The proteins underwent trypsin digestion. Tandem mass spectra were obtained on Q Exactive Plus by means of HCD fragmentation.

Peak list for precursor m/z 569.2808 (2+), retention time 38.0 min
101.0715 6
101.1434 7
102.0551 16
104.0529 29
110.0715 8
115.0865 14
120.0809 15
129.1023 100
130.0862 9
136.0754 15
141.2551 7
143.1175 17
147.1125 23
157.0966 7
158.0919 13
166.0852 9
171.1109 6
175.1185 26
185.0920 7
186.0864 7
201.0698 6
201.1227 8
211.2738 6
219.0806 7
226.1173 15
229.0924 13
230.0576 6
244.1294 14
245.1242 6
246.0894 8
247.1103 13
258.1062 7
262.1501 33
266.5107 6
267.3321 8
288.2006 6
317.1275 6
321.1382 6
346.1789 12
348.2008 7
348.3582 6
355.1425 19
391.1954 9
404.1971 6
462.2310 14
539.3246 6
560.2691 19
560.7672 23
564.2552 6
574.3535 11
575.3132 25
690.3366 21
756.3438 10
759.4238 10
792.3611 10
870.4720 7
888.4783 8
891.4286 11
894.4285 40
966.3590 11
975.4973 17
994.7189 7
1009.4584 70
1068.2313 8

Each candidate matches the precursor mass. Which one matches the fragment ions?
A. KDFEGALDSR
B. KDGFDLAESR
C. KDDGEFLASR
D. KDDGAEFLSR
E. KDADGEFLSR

B
For the b and y ions, the match counts are 6 for A, 9 for B, 5 for C, 5 for D and 5 for E.

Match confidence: 99%
Annotation: 1009.4584 -> y9+; 894.4285 -> y8+; 262.1501 -> y2+; 175.1185 -> y1+; 575.3132 -> y5+; 560.7672 -> precursor-NH3++; 690.3366 -> y6+; 560.2691 -> precursor-H2O++; 102.0551 -> imm. E; 120.0809 -> imm. F; 226.1173 -> b2-H2O+; 462.2310 -> y4+; 244.1294 -> b2+; 158.0919 -> y1-NH3+; 391.1954 -> y3+; 245.1242 -> y2-NH3+